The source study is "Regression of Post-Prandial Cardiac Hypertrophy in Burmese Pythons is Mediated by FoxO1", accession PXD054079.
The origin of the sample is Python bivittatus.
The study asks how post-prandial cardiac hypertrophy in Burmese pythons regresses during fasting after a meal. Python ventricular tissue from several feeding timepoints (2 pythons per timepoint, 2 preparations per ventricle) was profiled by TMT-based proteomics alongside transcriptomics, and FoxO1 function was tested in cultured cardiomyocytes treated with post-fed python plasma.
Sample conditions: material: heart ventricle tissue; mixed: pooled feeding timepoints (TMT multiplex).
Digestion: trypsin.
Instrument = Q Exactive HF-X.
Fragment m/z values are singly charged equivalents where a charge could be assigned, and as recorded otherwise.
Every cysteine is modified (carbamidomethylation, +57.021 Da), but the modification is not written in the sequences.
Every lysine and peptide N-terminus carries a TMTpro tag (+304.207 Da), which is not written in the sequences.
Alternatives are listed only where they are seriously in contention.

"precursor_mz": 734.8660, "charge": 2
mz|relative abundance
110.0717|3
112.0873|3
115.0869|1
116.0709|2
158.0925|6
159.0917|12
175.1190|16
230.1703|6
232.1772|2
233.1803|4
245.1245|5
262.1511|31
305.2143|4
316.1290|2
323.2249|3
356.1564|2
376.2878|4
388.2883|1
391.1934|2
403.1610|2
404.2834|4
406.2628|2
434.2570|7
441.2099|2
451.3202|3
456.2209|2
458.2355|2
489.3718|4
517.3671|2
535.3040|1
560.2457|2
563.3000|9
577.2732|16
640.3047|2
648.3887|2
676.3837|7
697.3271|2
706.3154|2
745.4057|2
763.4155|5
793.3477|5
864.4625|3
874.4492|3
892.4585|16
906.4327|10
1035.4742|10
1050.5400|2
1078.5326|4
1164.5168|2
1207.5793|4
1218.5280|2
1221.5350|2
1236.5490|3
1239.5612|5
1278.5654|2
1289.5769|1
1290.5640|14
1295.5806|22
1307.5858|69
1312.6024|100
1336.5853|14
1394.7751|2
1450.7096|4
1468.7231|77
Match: EEISEWESR (high, 99%)
PTMs: only the fixed ones
Chemical formula: C57[13C]7H98N14[15N]2O23
Monoisotopic mass: 1467.7166 Da
Error: +0.6 ppm
Intensity explained: 48%
Cleavages seen: 8 of 8
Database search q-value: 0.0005
Order taken from the database: none
Assigned peaks: 1468.7231 -> prec | 262.1511 -> y2 | 175.1190 -> y1 | 577.2732 -> y4 | 892.4585 -> b5 | 159.0917 -> imm. W | 1035.4742 -> y8 | 906.4327 -> y7 | 563.3000 -> b2 | 434.2570 -> b1 | 676.3837 -> b3 | 158.0925 -> y1-NH3 | 245.1245 -> y2-NH3 | 793.3477 -> y6 | 763.4155 -> b4 | 1078.5326 -> b6 | 305.2143 -> tag ion | 1207.5793 -> b7 | 874.4492 -> b5-H2O | 864.4625 -> a5 | 112.0873 -> imm. R-NH3 | 560.2457 -> y4-NH3 | 706.3154 -> y5 | 745.4057 -> b4-H2O | 406.2628 -> a1 | 403.1610 -> internal SEW | 1050.5400 -> a6 | 391.1934 -> y3 | 648.3887 -> a3 | 535.3040 -> a2